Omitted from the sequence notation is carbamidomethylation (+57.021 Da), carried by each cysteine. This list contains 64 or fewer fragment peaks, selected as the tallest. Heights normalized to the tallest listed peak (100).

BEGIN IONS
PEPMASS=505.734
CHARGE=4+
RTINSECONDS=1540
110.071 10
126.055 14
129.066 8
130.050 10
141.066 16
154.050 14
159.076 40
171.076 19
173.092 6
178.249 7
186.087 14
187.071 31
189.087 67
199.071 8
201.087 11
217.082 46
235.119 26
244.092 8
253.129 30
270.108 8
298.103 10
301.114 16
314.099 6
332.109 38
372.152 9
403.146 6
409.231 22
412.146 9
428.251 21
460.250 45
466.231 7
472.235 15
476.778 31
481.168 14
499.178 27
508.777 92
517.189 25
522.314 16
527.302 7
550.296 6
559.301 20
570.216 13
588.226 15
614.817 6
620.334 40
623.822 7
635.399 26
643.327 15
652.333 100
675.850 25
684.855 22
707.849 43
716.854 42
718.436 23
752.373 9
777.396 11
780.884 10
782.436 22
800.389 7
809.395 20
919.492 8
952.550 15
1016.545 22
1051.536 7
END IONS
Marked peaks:
110.071: immonium H
129.066: internal AG
159.076: internal DA-CO
173.092: internal AE-CO
186.087: internal AGG
187.071: internal DA
189.087: a2
199.071: b2-H2O
201.087: internal AE
217.082: b2
235.119: y2-H2O
244.092: internal DAG
253.129: y2
301.114: internal DAGG
314.099: b3-H2O
332.109: b3
403.146: b4
409.231: y3
428.251: y7-CH4SO++
460.250: y7++
476.778: y8-CH4SO++
499.178: b6-H2O
508.777: y8++
517.189: b6
522.314: y4
527.302: y9-CH4SO++
550.296: y9-H2O++
559.301: y9++
570.216: b7-H2O
588.226: b7
614.817: y10-H2O++
620.334: y11-CH4SO++
623.822: y10++
635.399: y5
643.327: y11-H2O++
652.333: y11++
684.855: y12-CH4SO++
707.849: y12-H2O++
716.854: y12++
718.436: y6-CH4SO
752.373: y13++
777.396: y15-CH4SO++
780.884: y14++
782.436: y6
800.389: y15-H2O++
809.395: y15++
919.492: y7
952.550: y8-CH4SO
1016.545: y8
Putative peptide: SEDAGGAEGETPHM[Oxidation]LLRPH [confident]
Mods: oxidation on M14
Chemical formula: C83H130N26O31S
Intensity explained: 86%
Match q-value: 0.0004
Species: Homo sapiens
Precursor neutral mass: 2018.907 Da

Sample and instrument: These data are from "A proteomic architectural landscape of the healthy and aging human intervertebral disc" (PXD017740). The sample under study is from Homo sapiens. Recorded for this sample: material: intervertebral disc; extract: 4M guanidine hydrochloride extract, tryptic peptides; fraction: high pH reversed-phase fraction 2. Proteins were cut into peptides with trypsin. Spectra were recorded on Orbitrap Fusion Lumos using HCD fragmentation.